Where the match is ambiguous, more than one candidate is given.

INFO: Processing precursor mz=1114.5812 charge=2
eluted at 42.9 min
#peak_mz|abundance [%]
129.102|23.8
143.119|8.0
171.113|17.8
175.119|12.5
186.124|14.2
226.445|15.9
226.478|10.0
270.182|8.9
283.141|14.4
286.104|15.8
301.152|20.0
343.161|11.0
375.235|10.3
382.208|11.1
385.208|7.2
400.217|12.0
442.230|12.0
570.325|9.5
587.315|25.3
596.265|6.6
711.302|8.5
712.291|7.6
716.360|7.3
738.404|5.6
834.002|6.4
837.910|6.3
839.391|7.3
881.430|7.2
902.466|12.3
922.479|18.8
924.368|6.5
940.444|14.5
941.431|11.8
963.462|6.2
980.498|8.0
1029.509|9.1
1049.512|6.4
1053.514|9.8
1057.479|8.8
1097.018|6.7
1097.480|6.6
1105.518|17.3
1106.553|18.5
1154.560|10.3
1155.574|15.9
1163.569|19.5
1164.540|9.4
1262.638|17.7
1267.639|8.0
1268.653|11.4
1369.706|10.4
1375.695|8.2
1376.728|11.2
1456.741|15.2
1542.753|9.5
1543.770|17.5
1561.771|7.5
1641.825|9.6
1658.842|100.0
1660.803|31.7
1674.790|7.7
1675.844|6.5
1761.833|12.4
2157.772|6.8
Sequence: AVVDGKPADIVNFSVEPDVTR
P(correct): 0.99
Runners-up: none found
Elemental formula: C98H158N26O33
Theoretical neutral mass: 2227.1485 Da
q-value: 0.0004
Order not shown by the fragments: A1-V2, A8-I10, S14-V15, P17-D18, V19-T20
Annotation:
* 1658.842 = y(15)+
* 587.315 = y(5)+
* 301.152 = DGK internal
* 1163.569 = y(10)+
* 922.479 = y(17)++
* 171.113 = b(2)+
* 1262.638 = y(11)+
* 1543.770 = y(14)-H2O+
* 186.124 = GK internal
* 175.119 = y(1)+
* 902.466 = y(8)+
* 442.230 = b(5)+
* 400.217 = VDGK internal
* 375.235 = y(3)+
* 570.325 = b(6)+
* 270.182 = b(3)+
* 143.119 = a(2)+
* 1561.771 = y(14)+
* 716.360 = y(6)+
* 385.208 = b(4)+
* 1049.512 = y(9)+

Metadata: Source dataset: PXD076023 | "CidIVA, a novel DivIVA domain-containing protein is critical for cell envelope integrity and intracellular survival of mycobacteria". Experimental condition: organism: Mycobacterium smegmatis; material: cell lysate immunoprecipitate; treatment: anti-FLAG pull-down; time: 12 h growth. The digesting enzyme was trypsin. The peptide ions were fragmented by HCD; the mass spectrometer was orbitrap.